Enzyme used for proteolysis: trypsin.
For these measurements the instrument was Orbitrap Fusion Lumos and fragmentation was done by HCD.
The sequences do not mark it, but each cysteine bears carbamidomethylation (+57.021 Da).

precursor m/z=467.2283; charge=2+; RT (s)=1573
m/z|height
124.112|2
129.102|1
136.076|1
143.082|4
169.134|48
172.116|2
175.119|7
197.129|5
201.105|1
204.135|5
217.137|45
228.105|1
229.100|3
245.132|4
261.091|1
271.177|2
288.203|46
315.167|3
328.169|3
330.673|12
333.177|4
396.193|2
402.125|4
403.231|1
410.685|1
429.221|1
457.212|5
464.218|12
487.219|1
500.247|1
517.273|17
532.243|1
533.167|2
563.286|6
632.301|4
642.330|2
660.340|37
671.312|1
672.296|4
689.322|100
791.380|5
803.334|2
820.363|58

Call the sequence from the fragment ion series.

The precursor m/z of 467.2283 at charge 2+ translates to a neutral mass of 932.442 Da.

y ladder, read from the C-terminal end, beginning with water plus a proton (19.018):
y1 175.119: +156.101 = R
y2 288.203: +113.084 = L/I
y3 403.231: +115.028 = D
y4 517.273: +114.042 = N
y5 632.301: +115.028 = D
y6 689.322: +57.021 = G
y7 820.363: +131.041 = M
Interval from the last y ion to the full peptide (MH+): 113.09 = L/I

The matching sequence is IMGDNDIR, which has a calculated mass of 932.439 Da. The steps do not tell L from I, so the letters chosen there are not shown by the ladders.

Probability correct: 0.99
Matched peaks:
mz,ion
175.119,y1
217.137,a2
245.132,b2
271.177,y2-NH3
288.203,y2
402.125,internal-GDND
403.231,y3
410.685,y7(2+)
500.247,y4-NH3
517.273,y4
632.301,y5
671.312,y6-H2O
672.296,y6-NH3
689.322,y6
803.334,y7-NH3
820.363,y7
Apparently also in the isolation window: AAMPVMEGK, 2+, precursor 467.23. Ions: b2 143.082, y2 204.135, y3 333.177, y4 464.218, y5 563.286, y6 660.340, y7 791.380